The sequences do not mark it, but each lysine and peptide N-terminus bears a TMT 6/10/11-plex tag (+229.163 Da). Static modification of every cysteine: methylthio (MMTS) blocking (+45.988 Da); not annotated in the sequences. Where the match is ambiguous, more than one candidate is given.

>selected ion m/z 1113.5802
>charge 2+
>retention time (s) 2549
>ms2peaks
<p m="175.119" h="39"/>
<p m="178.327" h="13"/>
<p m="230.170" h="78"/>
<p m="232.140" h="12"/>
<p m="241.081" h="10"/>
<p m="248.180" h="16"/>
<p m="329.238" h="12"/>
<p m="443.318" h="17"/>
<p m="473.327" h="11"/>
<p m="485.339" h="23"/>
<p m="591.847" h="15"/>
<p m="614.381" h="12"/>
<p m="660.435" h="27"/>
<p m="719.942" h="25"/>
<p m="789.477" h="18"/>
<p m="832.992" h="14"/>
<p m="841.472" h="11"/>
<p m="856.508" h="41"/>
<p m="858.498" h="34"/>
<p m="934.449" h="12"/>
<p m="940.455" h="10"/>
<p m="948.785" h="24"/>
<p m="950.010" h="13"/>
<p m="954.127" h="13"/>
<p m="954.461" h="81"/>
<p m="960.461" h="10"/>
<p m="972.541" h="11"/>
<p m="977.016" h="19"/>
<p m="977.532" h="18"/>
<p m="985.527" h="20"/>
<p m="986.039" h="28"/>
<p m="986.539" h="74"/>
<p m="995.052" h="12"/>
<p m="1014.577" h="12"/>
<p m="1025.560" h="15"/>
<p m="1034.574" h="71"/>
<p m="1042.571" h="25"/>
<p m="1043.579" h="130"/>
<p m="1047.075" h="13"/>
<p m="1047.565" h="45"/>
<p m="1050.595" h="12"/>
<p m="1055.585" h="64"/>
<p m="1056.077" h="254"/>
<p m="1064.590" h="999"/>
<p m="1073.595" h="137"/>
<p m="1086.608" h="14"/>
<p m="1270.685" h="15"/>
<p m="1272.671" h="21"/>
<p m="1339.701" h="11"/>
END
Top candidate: VRELEGEVES[+79.9663]EQKR - 99%
Calculated monoisotopic mass: 2225.1459 Da
Error: -0.0 ppm
Intensity explained: 54%
Bonds covered: 9 of 13
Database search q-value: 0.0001
Observed mass: 2225.146 Da
Matched peaks:
1064.590  precursor-98(2+)
230.170  whole tag
856.508  b(5)
175.119  y(1)
858.498  y(5)-98
660.435  y(3)
1042.571  b(7)
485.339  b(2)
1272.671  y(9)-98
977.532  b(13)-98(2+)
789.477  y(4)
1270.685  b(9)
1086.608  y(7)-98
614.381  b(3)
1014.577  a(7)
329.238  b(1)
1339.701  b(10)-98
940.455  y(13)-18(2+)

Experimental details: Sample: Mus musculus. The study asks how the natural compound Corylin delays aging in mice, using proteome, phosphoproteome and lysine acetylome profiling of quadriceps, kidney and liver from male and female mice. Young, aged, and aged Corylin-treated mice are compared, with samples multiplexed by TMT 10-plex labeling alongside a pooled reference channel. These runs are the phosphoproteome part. Sample conditions: strain: C57BL/6J; material: quadriceps muscle; extract: TiO2 phosphopeptide enrichment (acetyl-lysine flow-through); sex: male; mixed groups: young, aged, aged + Corylin, pooled reference. Proteins were digested with trypsin. MS/MS acquired on Orbitrap Fusion Lumos.